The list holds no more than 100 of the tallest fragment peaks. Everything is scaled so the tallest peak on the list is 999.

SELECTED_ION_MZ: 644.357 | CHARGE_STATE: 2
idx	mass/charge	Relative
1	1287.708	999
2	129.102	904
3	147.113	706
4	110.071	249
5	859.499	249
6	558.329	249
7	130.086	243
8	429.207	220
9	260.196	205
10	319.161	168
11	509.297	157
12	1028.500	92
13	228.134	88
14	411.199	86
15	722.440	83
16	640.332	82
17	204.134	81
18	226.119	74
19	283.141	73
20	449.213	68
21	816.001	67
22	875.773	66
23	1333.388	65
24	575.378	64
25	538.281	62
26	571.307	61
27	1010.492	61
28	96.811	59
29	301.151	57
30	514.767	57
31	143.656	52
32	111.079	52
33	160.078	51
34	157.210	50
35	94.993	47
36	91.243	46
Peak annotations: 147.113 (y1) | 260.196 (y2) | 575.378 (y5) | 722.440 (y6) | 859.499 (y7) | 558.329 (y9^2) | 301.151 (b2) | 429.207 (b3) | 1028.500 (b8) | 514.767 (b8^2) | 571.307 (b9^2) | 129.102 (y1-H2O) | 130.086 (y1-NH3) | 283.141 (b2-H2O) | 411.199 (b3-H2O) | 449.213 (b7-H2O^2) | 1010.492 (b8-H2O) | 1287.708 (precursor) | 110.071 (imm. H)
Proposed sequence: [Carbamidomethyl]-DKQHFTTLIK, 65%; D[Carbamidomethyl]KQHFTTLIK, 25%
These differ only in where the modification sits.
Source protein: Chitinase-3-like protein 1 (CHI3L1, P36222)
Taxon: Homo sapiens
Precursor neutral mass: 1286.699 Da

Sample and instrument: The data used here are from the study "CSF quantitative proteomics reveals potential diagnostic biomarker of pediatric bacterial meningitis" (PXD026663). Source species: Homo sapiens. CSF 50 ul, RapigestSF denaturation, DTT reduction, IAM alkylation, overnight trypsin digestion, desalting; nanoLC (EASY-nLC 1000) Q Exactive Plus, 120 min gradient, DDA HCD. Conditions of this sample: material: cerebrospinal fluid. Cleaved with trypsin. The software merged each recognised isotope cluster into one peak at charge 1.